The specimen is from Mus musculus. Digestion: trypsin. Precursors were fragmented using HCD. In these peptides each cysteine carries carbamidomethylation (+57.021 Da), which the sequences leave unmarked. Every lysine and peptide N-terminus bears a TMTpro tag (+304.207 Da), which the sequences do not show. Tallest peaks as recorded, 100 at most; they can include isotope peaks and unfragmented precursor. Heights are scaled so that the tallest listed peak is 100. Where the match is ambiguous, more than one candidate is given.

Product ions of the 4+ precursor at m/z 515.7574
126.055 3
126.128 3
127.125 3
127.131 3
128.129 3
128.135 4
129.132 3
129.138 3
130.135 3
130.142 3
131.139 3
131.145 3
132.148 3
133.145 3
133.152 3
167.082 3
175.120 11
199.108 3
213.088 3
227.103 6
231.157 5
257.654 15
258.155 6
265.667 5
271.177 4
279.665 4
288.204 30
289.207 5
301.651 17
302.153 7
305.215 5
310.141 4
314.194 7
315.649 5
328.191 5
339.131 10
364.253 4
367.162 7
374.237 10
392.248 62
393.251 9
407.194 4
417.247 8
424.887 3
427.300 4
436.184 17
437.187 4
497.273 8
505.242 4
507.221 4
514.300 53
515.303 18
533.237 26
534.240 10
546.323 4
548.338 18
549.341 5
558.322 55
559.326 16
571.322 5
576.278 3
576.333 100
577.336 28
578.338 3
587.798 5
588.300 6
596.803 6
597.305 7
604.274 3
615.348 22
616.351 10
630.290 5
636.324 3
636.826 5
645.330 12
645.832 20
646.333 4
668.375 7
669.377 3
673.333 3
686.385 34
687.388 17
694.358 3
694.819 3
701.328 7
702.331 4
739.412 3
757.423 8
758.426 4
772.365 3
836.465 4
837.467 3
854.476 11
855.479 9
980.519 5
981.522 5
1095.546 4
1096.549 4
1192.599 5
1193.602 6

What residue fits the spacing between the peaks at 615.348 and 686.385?
The gap amounts to 71.037; the matching residue is alanine (A) at residue mass 71.037.

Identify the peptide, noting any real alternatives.
- SPSPPPDGS[Phospho]PAATPEIR (99%)

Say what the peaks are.
126.128 (reporter); 127.125 (reporter); 127.131 (reporter); 128.129 (reporter); 128.135 (reporter); 129.132 (reporter); 129.138 (reporter); 130.135 (reporter); 130.142 (reporter); 131.139 (reporter); 131.145 (reporter); 132.148 (reporter); 133.145 (reporter); 133.152 (reporter); 175.120 (y1); 199.108 (internal TP); 213.088 (internal PD); 227.103 (internal PE); 257.654 (y4²⁺); 258.155 (y4²⁺ isotope); 271.177 (y2-NH3); 288.204 (y2); 289.207 (y2 isotope); 305.215 (tag ion); 310.141 (internal PPD); 364.253 (a1); 367.162 (internal PPDG); 392.248 (b1); 393.251 (b1 isotope); 407.194 (internal PPPD); 417.247 (y3); 497.273 (y4-NH3); 548.338 (a3); 549.341 (a3 isotope); 558.322 (b3-H2O); 559.326 (b3-H2O isotope); 576.333 (b3); 577.336 (b3 isotope); 578.338 (b3 2nd isotope); 596.803 (y12-H3PO4²⁺); 597.305 (y12-H3PO4²⁺ isotope); 615.348 (y5); 616.351 (y5 isotope); 645.330 (y13-H3PO4²⁺); 668.375 (y6-H2O); 669.377 (y6-H2O isotope); 686.385 (y6); 687.388 (y6 isotope); 739.412 (y7-H2O); 757.423 (y7); 758.426 (y7 isotope); 836.465 (y8-H2O); 837.467 (y8-H2O isotope); 854.476 (y8); 855.479 (y8 isotope); 980.519 (y10-H3PO4); 981.522 (y10-H3PO4 isotope); 1095.546 (y11-H3PO4); 1096.549 (y11-H3PO4 isotope); 1192.599 (y12-H3PO4); 1193.602 (y12-H3PO4 isotope)